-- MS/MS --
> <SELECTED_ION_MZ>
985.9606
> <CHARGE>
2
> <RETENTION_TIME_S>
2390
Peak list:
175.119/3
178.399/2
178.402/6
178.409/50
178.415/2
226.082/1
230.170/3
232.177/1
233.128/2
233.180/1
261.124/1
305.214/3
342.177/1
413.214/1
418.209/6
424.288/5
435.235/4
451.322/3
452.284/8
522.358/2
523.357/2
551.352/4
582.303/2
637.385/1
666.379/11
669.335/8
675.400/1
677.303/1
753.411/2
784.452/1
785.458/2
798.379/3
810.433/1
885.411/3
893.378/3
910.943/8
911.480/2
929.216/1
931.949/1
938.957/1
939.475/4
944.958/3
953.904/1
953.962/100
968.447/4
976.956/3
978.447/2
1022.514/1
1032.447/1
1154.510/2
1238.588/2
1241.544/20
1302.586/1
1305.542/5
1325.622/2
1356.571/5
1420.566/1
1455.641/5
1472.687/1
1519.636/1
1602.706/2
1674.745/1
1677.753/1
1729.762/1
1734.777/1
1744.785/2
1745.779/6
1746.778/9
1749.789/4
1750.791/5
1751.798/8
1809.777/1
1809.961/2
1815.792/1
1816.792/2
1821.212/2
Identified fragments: 175.119 y1 | 305.214 whole tag | 418.209 y3-NH3 | 424.288 a1 | 435.235 y3 | 452.284 b1 | 523.357 a2 | 551.352 b2 | 582.303 y4 | 666.379 b3 | 669.335 y5 | 753.411 b4 | 798.379 y6 | 810.433 b5 | 885.411 y7 | 911.480 a6 | 939.475 b6 | 953.962 precursor-CH4SO++ | 968.447 y8-CH4SO | 976.956 precursor-H2O++ | 1022.514 b7-CH4SO | 1032.447 y8 | 1154.510 y10-CH4SO | 1238.588 b9-CH4SO | 1241.544 y11-CH4SO | 1302.586 b9 | 1305.542 y11 | 1325.622 b10-CH4SO | 1356.571 y12-CH4SO | 1420.566 y12 | 1455.641 y13-CH4SO | 1472.687 b11-CH4SO | 1519.636 y13
Candidate sequences:
#1 (tmtpro)-FVDSGEM(ox)SESFPYR (secure, 99%)
Modified residues: a TMTpro tag on the N-terminus and oxidation on M7; Elemental formula: C81[13C]7H128N18[15N]2O29S; Calculated monoisotopic mass: 1969.9052 Da; Explained intensity: 60%; Cleavages seen: 12 of 13; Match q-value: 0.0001; Protein match: CREB-binding protein (CREBBP, Q92793); Residues: 1379-1392; Species: Homo sapiens

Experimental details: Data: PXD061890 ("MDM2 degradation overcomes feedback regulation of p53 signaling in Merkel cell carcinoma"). The material is from Homo sapiens. Cleavage enzyme: trypsin. Instrument: Orbitrap Fusion Lumos, HCD.